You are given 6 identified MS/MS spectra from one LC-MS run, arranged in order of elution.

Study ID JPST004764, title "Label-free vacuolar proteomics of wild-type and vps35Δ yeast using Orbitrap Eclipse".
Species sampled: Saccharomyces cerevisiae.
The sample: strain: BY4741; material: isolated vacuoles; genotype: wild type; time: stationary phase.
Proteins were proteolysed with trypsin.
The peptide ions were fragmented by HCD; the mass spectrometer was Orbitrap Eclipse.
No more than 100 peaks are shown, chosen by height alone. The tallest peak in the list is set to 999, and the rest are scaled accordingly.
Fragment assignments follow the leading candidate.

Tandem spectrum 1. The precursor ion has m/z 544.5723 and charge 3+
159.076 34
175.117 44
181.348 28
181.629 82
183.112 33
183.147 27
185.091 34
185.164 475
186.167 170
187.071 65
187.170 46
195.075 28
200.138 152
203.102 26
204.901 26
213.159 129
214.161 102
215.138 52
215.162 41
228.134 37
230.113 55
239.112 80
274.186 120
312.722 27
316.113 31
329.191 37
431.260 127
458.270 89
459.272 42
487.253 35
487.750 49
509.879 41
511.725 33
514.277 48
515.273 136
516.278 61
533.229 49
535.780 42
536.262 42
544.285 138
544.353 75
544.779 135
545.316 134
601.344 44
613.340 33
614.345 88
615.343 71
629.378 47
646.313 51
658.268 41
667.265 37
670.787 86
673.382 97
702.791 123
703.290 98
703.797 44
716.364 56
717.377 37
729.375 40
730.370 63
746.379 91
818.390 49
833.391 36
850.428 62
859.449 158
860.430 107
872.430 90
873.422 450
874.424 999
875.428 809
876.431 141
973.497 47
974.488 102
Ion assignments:
ion	m/z
y1	175.117
a2	200.138
b2	228.134
y2	274.186
b9-H2O^2	533.229
y10-H2O^2	658.268
y10^2	667.265
y11-CH4SO^2	670.787
y11^2	702.791
y11^2 13C	703.290
y11^2 13C2	703.797
ID: NLAEM(+15.99)SHFHC(+57.02)DVR
Confidence: very likely
Molecular formula: C67H102N22O22S2
Cleavages seen: 4 of 12

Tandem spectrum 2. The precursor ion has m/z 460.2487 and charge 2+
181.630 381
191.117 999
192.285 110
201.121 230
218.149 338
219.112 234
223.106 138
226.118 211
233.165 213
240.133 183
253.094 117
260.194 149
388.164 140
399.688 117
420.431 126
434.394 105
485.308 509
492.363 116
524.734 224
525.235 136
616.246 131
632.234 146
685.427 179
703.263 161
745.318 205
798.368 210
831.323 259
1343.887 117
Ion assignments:
ion	m/z
y2	260.194
y4	485.308
y6	685.427
ID: M(+15.99)SSIPQLK
Confidence: very likely
Molecular formula: C39H70N10O13S
Cleavages seen: 3 of 7

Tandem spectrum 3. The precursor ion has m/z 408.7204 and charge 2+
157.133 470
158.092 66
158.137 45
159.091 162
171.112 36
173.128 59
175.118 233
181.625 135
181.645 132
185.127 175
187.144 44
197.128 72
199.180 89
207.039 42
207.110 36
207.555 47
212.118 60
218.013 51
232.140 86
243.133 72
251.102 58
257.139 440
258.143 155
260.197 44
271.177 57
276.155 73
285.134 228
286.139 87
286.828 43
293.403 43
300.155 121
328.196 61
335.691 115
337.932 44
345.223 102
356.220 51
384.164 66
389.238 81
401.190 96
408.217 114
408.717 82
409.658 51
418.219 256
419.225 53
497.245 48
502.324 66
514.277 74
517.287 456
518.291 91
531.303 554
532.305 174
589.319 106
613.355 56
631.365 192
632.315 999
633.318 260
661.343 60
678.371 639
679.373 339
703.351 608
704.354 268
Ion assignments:
ion	m/z
y1-NH3	158.092
immonium W	159.091
b2	171.112
y1	175.118
y2	232.140
y3-NH3	328.196
y3	345.223
y4-NH3	514.277
y4	531.303
y4 13C	532.305
y6	703.351
y6 13C	704.354
ID: IGDWIGR
Confidence: near certain
Molecular formula: C37H57N11O10
Cleavages seen: 6 of 6

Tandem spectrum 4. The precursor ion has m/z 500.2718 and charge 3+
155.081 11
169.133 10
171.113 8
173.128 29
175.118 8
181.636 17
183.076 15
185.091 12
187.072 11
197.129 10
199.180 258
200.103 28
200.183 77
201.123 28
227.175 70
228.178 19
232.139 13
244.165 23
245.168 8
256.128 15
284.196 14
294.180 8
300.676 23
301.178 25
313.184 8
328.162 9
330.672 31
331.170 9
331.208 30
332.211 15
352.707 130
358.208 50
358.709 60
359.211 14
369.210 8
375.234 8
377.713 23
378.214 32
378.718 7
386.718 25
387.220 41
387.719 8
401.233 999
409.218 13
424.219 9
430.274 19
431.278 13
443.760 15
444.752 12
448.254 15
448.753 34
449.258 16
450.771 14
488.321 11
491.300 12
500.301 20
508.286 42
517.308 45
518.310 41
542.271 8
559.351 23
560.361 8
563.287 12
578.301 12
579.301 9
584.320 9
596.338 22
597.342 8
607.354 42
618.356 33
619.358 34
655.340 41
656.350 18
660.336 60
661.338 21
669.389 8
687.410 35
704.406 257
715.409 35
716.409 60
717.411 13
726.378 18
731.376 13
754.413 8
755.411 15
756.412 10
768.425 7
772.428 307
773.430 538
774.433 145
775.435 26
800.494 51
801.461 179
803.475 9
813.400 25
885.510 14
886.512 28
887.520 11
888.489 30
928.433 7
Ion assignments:
ion	m/z
y2	244.165
y2 13C	245.168
y6^2	330.672
y5	563.287
b5	584.320
y6-CH4SO	596.338
y6-CH4SO 13C	597.342
y6	660.336
y6 13C	661.338
y7	731.376
ID: VSHFIAIAPAM(+15.99)TPK
Confidence: very likely
Molecular formula: C69H111N17O18S
Cleavages seen: 5 of 13

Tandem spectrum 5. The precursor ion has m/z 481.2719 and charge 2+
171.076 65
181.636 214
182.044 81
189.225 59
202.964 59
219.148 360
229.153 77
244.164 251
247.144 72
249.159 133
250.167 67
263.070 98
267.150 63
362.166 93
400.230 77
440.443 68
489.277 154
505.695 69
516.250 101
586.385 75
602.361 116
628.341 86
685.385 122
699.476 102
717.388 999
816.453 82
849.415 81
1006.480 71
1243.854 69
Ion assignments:
ion	m/z
y2-NH3	229.153
y4^2	244.164
b2	263.070
y5	586.385
y6	699.476
ID: DM(+15.99)IVQLVK
Confidence: very likely
Molecular formula: C42H76N10O13S
Cleavages seen: 3 of 7

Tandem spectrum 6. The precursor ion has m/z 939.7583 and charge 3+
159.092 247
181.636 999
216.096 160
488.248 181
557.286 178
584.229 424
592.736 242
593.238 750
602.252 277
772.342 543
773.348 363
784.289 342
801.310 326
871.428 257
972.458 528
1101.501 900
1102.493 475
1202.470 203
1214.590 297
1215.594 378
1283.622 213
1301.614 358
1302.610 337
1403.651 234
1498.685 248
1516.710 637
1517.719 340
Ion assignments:
ion	m/z
immonium W	159.092
internal-NT	216.096
b9-H2O^2	592.736
b9-NH3^2	593.238
y6	772.342
y6 13C	773.348
b6-NH3	784.289
b6	801.310
y7	871.428
y8	972.458
y9	1101.501
b9	1202.470
y10	1214.590
y10 13C	1215.594
y11-H2O	1283.622
y11	1301.614
y11 13C	1302.610
y13-H2O	1498.685
y13	1516.710
y13 13C	1517.719
ID: QQHDEYWNTVNTSIETVSEFFDK
Confidence: very likely
Molecular formula: C125H177N31O44
Cleavages seen: 9 of 22